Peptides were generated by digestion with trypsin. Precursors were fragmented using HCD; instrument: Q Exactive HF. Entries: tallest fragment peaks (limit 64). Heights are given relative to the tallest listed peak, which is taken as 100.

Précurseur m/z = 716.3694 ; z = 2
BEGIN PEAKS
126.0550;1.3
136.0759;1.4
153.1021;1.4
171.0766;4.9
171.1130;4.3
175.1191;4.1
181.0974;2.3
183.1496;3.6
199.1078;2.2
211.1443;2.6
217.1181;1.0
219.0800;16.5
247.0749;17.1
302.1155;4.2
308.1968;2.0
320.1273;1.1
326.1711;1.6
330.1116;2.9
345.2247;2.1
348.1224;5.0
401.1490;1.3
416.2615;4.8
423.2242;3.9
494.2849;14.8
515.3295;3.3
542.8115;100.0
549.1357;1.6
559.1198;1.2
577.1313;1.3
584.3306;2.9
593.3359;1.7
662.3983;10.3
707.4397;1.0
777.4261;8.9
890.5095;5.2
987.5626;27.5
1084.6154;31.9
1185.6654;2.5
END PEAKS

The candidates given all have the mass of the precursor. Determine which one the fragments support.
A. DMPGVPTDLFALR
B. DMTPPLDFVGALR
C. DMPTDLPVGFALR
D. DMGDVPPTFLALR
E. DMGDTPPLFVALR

Candidate B. Matching b and y ions: 5 for A, 14 for B, 7 for C, 4 for D and 4 for E.

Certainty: firm, 99%
Fragment assignments: 542.8115: y10++, 1084.6154: y10+, 987.5626: y9+, 247.0749: b2+, 219.0800: a2+, 494.2849: y9++, 662.3983: y6+, 777.4261: y7+, 890.5095: y8+, 348.1224: b3+, 416.2615: y4+, 171.1130: TP-CO internal, 175.1191: y1+, 423.2242: PPLD internal, 183.1496: PL-CO internal, 515.3295: y5+, 330.1116: b3-H2O+, 584.3306: y11-H2O++, 211.1443: PL internal, 1185.6654: y11+, 181.0974: TP-H2O internal, 199.1078: TP internal, 308.1968: PPL internal, 593.3359: y11++, 326.1711: PLD internal, 320.1273: a3+